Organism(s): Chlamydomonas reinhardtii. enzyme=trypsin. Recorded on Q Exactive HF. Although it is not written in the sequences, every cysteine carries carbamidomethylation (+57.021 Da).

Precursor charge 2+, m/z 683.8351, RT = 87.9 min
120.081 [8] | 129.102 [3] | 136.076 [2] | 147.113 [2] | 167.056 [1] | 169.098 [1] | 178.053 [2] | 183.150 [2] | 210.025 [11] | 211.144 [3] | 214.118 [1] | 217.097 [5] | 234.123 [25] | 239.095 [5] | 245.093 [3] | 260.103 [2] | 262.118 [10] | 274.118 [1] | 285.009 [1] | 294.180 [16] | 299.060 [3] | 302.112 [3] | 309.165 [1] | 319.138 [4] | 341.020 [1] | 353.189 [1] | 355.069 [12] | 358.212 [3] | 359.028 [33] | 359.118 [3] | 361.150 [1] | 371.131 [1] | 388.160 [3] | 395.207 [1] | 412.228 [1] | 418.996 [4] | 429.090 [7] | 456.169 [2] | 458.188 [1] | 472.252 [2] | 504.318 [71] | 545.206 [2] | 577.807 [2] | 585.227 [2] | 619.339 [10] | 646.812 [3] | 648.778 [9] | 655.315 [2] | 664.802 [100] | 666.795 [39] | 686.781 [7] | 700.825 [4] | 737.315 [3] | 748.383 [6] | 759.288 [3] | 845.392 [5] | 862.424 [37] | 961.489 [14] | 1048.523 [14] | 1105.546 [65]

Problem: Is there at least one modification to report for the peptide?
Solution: None to report.

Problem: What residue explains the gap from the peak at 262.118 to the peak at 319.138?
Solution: It works out to 57.020, which fits glycine (G) (residue mass 57.021).

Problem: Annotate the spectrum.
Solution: 120.081 Imm-F; 129.102 y1-H2O; 147.113 y1; 183.150 int(PI-CO); 211.144 int(PI); 214.118 int(VN); 234.123 a2; 245.093 b2-NH3; 262.118 b2; 294.180 y2; 302.112 b3-NH3; 319.138 b3; 358.212 int(PIF); 359.118 int(NED); 388.160 b4-H2O; 456.169 int(NEDP); 458.188 int(VNED); 472.252 y8-H2O(2+); 504.318 y4; 619.339 y5; 748.383 y6; 845.392 y7-NH3; 862.424 y7; 961.489 y8; 1048.523 y9; 1105.546 y10

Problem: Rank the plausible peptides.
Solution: NFGSVNEDPIFK, very high

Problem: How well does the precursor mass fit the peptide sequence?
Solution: Calc. m/z 683.8355, error -0.6 ppm.

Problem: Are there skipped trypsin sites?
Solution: None present.